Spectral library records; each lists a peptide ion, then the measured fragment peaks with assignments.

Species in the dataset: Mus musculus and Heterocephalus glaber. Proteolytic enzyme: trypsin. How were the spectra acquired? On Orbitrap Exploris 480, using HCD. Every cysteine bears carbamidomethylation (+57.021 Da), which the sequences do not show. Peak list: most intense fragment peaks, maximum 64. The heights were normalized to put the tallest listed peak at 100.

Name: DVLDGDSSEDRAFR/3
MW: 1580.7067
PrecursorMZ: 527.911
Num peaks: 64
110.071 10
116.017 6
120.082 4 imm. F
127.087 6
129.067 5
129.102 17
130.087 9
133.043 15
142.087 6
147.113 12
175.119 11 y1
185.057 6
187.108 100 a2
215.103 30 b2
218.151 6
227.944 14
275.170 35 y4^2+
276.066 41
332.681 6 y5^2+
334.219 7
361.153 7
369.710 7
383.706 30
388.256 10
389.148 8
393.225 5 y3
440.247 13
444.901 5
448.765 6
464.251 6
484.234 54 y8^2+
490.279 7
499.288 7
504.277 41
516.315 4
539.331 6
539.797 26
541.749 6 y9^2+
549.327 7 y4
568.308 25
570.259 76 y10^2+
570.371 7
576.821 17
618.769 5 y11-18^2+
619.264 6 y11-17^2+
627.772 79 y11^2+
629.345 19
632.336 15
632.851 8
667.427 72
670.354 7
675.309 5 y12-18^2+
675.809 7 y12-18^2+ iso1
684.314 82 y12^2+
687.383 9
766.405 20
776.371 4 y6-17
780.514 11
847.411 5
851.494 5
863.404 4 y7-17
879.489 14
950.436 6 y8-17
1122.485 5 y10-17
Est. probability: 99%

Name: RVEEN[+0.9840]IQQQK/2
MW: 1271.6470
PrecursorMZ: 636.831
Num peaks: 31
114.267 10
129.102 25 y1-18
147.114 17 y1
215.212 9
227.657 9
227.932 73
227.963 29
255.074 11
257.160 11 y2-18
258.146 26 y2-17
275.173 12 y2
373.811 9
385.222 19 b3
386.206 16 y3-17
392.275 11
514.261 13 b4
604.264 15
619.315 11
619.812 17
628.321 41 parent-17^2+
629.290 100 b5
742.372 51 b6
842.413 10
865.345 11
870.433 63 b7
970.500 28 a8
998.491 36 b8
999.479 14 y8-18
1123.290 11
1126.542 13 b9
1127.530 13
Est. probability: 95%